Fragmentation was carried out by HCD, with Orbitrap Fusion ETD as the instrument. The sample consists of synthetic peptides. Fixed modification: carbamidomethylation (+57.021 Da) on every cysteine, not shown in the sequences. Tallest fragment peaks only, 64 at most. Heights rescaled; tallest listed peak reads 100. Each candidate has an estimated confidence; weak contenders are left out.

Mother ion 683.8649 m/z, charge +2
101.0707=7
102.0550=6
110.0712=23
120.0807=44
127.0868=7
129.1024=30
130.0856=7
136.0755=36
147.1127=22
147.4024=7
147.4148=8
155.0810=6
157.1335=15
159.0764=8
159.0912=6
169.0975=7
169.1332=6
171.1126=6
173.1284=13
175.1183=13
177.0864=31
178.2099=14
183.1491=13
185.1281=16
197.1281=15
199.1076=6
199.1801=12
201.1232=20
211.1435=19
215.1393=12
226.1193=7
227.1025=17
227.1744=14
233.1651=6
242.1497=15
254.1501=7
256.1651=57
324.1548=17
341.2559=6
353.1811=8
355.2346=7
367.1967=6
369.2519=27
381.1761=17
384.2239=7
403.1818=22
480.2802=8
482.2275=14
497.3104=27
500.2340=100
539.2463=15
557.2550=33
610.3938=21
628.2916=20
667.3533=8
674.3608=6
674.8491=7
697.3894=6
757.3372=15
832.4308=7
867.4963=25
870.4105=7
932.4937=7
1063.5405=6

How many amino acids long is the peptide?
Residues: 14.

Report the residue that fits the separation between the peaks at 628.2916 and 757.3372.
Delta = 129.0456; match: glutamate (E) (residue mass 129.0426).

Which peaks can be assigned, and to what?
{"Q immonium": 101.07, "E immonium": 102.06, "int. GP-CO": 127.09, "int. GP": 155.08, "int. AL-CO": 157.13, "y2-H2O": 159.08, "y2": 177.09, "int. AL": 185.13, "int. PE-CO": 199.11, "int. LL-CO": 199.18, "int. AGP": 226.12, "int. PE": 227.10, "int. LL": 227.17, "int. LQ": 242.15, "b3": 256.17, "int. PPE": 324.15, "a4": 341.26, "int. LLQ": 355.23, "b4": 369.25, "int. GPPE": 381.18, "y4": 403.18, "b5-NH3": 480.28, "y5-H2O": 482.23, "b5": 497.31, "y5": 500.23, "y6-H2O": 539.25, "y6": 557.26, "b6": 610.39, "y7": 628.29, "parent-H2O 2+": 674.85, "y8": 757.34, "b9": 867.50, "y9": 870.41}

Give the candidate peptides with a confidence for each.
AALLQIEAGPPESA
Conf.: 99%